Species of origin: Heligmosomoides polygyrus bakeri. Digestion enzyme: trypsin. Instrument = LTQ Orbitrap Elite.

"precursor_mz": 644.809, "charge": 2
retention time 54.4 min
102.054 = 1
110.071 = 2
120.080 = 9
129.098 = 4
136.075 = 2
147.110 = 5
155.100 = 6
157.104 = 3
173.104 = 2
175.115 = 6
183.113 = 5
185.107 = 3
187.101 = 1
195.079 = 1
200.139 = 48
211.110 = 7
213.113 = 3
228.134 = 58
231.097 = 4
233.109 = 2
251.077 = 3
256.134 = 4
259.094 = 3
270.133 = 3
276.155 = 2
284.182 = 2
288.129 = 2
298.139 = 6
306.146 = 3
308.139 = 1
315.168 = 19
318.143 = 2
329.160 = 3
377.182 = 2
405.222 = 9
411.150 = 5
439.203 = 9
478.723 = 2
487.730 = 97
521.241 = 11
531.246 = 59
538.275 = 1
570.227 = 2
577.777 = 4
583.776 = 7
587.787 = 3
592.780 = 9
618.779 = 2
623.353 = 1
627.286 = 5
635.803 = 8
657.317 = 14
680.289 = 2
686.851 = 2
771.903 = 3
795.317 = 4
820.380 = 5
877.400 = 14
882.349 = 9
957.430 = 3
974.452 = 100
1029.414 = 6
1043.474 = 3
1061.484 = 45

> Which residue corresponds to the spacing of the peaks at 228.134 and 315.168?
That is a gap of 87.034, so it matches serine (S) (residue mass 87.032).

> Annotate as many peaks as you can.
657.317 (y(5)) | 329.160 (y(5)^2+) | 820.380 (y(6)) | 877.400 (y(7)) | 439.203 (y(7)^2+) | 974.452 (y(8)) | 487.730 (y(8)^2+) | 1061.484 (y(9)) | 531.246 (y(9)^2+) | 587.787 (y(10)^2+) | 228.134 (b(2)) | 315.168 (b(3)) | 957.430 (y(8)-NH3) | 478.723 (y(8)-H2O^2+) | 1043.474 (y(9)-H2O) | 211.110 (b(2)-NH3) | 298.139 (b(3)-NH3) | 200.139 (a(2)) | 635.803 (precursor-H2O^2+) | 318.143 (internal-PGY) | 570.227 (internal-PGYHD) | 110.071 (imm H) | 136.075 (imm Y)

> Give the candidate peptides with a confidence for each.
NLSPGYHDVMR [0.99]

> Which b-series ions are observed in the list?
b2 and b3.

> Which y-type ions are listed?
y5, y6, y7, y8, y9 and y10.